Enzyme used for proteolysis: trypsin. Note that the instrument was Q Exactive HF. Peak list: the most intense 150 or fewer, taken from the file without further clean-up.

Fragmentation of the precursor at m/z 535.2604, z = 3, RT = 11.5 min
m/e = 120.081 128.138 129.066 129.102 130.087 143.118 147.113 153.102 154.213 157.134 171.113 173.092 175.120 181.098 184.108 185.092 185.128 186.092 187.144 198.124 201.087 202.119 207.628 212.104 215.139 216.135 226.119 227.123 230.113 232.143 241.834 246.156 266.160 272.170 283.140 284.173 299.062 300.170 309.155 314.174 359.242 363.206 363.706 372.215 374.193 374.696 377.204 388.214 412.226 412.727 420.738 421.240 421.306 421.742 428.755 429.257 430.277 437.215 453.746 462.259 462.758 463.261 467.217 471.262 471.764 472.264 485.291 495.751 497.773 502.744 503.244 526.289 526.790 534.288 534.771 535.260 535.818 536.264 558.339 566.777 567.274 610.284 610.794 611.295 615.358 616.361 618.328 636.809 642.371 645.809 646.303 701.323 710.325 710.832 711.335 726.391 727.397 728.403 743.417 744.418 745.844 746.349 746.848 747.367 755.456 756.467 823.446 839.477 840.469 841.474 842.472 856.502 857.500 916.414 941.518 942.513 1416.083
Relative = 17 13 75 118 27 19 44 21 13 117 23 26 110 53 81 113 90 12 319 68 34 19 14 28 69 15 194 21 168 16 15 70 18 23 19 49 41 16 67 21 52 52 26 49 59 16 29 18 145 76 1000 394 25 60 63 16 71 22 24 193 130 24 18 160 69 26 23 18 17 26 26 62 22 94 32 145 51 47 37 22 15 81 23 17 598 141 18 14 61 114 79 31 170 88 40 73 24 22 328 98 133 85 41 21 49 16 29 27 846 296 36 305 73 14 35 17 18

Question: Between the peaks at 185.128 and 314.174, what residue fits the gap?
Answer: Gap: 129.046 | Match: glutamate (E) | Residue mass: 129.043

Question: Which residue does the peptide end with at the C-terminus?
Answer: Arginine, written R.

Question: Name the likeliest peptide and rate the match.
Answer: LAEASQAADESERAR [secure, 99%]

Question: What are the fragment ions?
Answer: 710.325 = y13(2+), 535.260 = p(3+), 745.844 = y14(2+), 157.134 = a2, 645.809 = y12(2+), 175.120 = y1, 185.128 = b2, 710.832 = y13(2+) M+1, 746.349 = y14(2+) M+1, 610.284 = y11(2+), 246.156 = y2, 374.193 = y6(2+), 746.848 = y14(2+) M+2, 711.335 = y13(2+) M+2, 701.323 = y13-H2O(2+), 503.244 = y9(2+) M+1, 502.744 = y9(2+), 566.777 = y10(2+), 314.174 = b3, 747.367 = y6, 618.328 = y5, 467.217 = y8(2+), 374.696 = y6(2+) M+1, 567.274 = y10(2+) M+1, 916.414 = y8-NH3, 636.809 = y12-H2O(2+)

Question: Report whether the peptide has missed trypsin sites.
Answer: The missed-cleavage count is 1, with no cut after R13.